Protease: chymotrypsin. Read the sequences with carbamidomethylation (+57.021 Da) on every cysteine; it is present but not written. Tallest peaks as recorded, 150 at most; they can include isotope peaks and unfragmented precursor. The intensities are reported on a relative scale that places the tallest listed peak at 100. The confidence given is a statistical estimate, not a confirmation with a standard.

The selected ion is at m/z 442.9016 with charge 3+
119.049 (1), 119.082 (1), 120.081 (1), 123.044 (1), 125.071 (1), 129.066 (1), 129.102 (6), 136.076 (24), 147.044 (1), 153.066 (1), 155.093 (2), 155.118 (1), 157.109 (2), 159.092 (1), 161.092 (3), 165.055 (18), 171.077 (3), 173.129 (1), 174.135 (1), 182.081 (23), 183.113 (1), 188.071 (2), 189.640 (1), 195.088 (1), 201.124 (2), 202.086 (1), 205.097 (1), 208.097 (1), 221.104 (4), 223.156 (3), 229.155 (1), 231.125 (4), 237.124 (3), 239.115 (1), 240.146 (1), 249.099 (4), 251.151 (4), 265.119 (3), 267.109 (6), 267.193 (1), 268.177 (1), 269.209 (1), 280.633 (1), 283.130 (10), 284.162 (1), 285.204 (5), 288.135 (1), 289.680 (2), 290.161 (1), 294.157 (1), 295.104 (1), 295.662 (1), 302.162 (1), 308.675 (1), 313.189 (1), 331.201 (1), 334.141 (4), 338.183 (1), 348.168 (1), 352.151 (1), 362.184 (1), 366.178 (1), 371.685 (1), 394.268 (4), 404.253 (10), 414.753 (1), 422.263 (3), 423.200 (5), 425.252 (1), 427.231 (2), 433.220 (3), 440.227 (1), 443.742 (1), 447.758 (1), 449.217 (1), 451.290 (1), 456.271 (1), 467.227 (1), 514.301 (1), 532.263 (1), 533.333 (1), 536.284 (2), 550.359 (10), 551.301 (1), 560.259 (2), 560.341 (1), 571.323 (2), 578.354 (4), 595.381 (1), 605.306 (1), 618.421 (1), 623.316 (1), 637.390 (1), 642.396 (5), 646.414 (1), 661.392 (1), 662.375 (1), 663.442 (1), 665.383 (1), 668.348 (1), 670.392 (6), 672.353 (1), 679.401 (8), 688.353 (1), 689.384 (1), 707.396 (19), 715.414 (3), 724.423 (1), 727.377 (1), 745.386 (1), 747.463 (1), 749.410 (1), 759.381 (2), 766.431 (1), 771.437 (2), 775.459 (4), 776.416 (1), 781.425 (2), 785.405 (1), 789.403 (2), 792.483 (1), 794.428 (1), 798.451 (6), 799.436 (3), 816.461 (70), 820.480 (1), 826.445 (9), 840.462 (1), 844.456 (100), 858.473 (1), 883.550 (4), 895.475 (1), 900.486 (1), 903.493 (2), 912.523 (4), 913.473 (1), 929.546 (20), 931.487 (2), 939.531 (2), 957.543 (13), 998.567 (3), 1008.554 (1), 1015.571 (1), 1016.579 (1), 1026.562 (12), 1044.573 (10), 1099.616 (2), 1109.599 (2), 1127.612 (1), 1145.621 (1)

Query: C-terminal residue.
Tyrosine, i.e. Y.

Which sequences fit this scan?
RKHGVEHLSTY, 0.99

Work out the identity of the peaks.
b7	844.46
a7	816.46
immonium Y	136.08
y1	182.08
a8	929.55
b6	707.40
b8	957.54
b9-H2O	1026.56
b3-H2O	404.25
b9	1044.57
a5	550.36
y2	283.13
b7-H2O	826.45
a6	679.40
internal-EH	267.11
internal-HGVE	423.20
b2	285.20
b5	578.35
internal-EH-H2O	249.10
a3	394.27
internal-HL	251.15
b3	422.26
y2-H2O	265.12
internal-HL-CO	223.16
b8-H2O	939.53
internal-LS	201.12
b5++	289.68
internal-VEH	366.18
b2-NH3	268.18
b6-H2O	689.38
b4++	240.15
b10	1145.62
internal-HLS	338.18
b10-H2O	1127.61
internal-EH-CO	239.12
internal-HG	195.09
y3-H2O	352.15
internal-LS-H2O	183.11
a9	1016.58
b5-H2O	560.34
internal-EHLS	467.23
internal-HGV	294.16
internal-VEH-H2O	348.17
internal-LS-CO	173.13
b2-H2O	267.19

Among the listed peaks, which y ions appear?
y1 and y2.

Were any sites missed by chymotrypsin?
Missed after L8; count 1.

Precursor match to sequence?
The deviation from the calculated m/z of 442.9020 is -0.8 ppm.